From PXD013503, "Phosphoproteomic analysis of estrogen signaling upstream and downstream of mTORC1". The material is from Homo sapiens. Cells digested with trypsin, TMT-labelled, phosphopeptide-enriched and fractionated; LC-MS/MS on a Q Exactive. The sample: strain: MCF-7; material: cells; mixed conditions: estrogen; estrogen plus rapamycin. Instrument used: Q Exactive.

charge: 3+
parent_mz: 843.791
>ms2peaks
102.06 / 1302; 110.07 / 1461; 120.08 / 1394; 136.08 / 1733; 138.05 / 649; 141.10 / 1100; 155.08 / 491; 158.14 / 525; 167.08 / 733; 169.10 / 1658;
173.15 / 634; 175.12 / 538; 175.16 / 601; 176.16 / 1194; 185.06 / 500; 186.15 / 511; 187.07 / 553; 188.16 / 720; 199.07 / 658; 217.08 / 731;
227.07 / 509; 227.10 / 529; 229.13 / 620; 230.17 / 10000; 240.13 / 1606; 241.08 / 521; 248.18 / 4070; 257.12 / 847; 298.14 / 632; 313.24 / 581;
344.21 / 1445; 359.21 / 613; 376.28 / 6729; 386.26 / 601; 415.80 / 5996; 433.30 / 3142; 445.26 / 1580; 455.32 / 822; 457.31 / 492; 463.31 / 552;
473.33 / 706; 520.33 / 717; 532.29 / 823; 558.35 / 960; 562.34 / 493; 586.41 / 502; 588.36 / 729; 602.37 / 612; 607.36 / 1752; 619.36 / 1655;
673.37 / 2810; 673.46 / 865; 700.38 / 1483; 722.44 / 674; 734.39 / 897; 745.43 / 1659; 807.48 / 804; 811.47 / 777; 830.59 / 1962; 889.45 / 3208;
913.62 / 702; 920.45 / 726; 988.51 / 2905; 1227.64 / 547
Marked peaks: y1 +K[TMT6plex] (376.28) | y3 +PK[TMT6plex] (830.59) | y3++ (415.80) | b1 +[TMT6plex]-N (344.21) | b2 +T (445.26) | b3 +L (558.35) | b4 +D (673.37) | b6 +SE (889.45) | b7 +V (988.51) | b10 +PAA (1227.64) | y4-H3PO4 (913.62) | y4-H3PO4++ (457.31) | y9-H3PO4++ (722.44) | int PAA (240.13) | E immonium (102.06) | Y immonium (136.08) | whole tag (230.17)
Best candidate: [TMT6plex]-NTLDSEVPAAYQT[Phospho]PK[TMT6plex]K[TMT6plex] (0.99)
Modifications: a TMT 6/10/11-plex tag on the N-terminus, phosphorylation on T13, a TMT 6/10/11-plex tag on K15 and a TMT 6/10/11-plex tag on K16
Chemical formula: C101[13C]12H185N23[15N]3O36P
Theoretical neutral mass: 2528.3496 Da
Cleavages seen: 9 of 15
Species: Homo sapiens
Precursor neutral mass: 2528.351 Da